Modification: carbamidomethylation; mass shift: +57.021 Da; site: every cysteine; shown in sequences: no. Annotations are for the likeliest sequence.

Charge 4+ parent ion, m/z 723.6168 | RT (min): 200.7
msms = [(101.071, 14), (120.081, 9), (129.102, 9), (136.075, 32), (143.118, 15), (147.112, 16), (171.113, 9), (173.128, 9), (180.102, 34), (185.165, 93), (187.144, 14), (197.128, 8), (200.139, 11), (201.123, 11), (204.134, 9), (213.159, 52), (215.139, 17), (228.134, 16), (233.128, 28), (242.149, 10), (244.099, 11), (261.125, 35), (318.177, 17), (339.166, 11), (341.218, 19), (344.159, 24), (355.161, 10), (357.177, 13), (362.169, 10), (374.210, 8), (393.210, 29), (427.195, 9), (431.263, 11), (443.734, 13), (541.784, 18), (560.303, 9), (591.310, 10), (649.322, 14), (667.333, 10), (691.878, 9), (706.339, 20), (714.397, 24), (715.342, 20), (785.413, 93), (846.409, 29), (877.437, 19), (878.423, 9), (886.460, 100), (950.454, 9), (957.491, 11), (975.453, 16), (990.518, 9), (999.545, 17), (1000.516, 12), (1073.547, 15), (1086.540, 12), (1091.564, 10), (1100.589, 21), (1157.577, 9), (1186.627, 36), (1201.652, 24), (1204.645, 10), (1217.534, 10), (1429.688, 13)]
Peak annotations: 147.112 y(1); 204.134 y(2); 318.177 y(3); 431.263 y(4); 560.303 y(5); 785.413 y(7); 393.210 y(7)^2+; 886.460 y(8); 443.734 y(8)^2+; 999.545 y(9); 1100.589 y(10); 213.159 b(2); 341.218 b(3); 1086.540 b(9); 1157.577 b(10); 1429.688 b(13); 715.342 b(13)^2+; 129.102 y(1)-18; 649.322 b(12)-18^2+; 706.339 b(13)-18^2+; 185.165 a(2); 187.144 internal-TI-28; 197.128 internal-TI-18; 200.139 internal-VQ-28; 215.139 internal-TI; 228.134 internal-VQ; 233.128 internal-PY-28; 261.125 internal-PY; 339.166 internal-EIN-18; 344.159 internal-AGTN; 355.161 internal-PQE; 357.177 internal-EIN; 362.169 internal-PYT; 101.071 Q immonium; 136.075 Y immonium
Best hit: IVQTYHVNMAGTNPYTTITPQEINGK via the M+1 peak
How sure: 0.90
Other candidates: n/a
Modified residues: none | Molecular formula: C127H200N34O41S | Matched intensity: 67% | Protein match: Alpha-actinin-1 (ACTN1, P12814) | Residues: 578-603 | Taxon: Homo sapiens | Order not fixed by the main ion series: I1-V2, T4-M9, G11-N13, P14-T16, P20-Q21

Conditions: This one is from Homo sapiens. Digested with trypsin. Peptides were fragmented with HCD.